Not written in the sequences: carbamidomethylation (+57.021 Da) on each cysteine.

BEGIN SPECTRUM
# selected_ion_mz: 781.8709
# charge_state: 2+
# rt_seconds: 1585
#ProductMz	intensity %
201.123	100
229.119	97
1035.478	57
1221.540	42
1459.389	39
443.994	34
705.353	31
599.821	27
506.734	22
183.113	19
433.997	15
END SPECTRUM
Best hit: EVIADSQDTTEQAR
Estimated confidence: probable
Chemical formula: C62H103N19O28
Theoretical neutral mass: 1561.7220 Da
Mass error: +3.4 ppm
Explained intensity: 68%
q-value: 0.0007
Precursor neutral mass: 1561.727 Da
Peak labels:
- 201.123: a(2)+
- 229.119: b(2)+
- 705.353: y(6)+
- 1035.478: y(9)+
- 1221.540: y(11)+

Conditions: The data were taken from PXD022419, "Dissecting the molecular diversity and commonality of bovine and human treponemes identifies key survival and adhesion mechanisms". Experimental condition: material: cell pellet. The peptides result from digestion with trypsin. Note that the instrument was Q Exactive.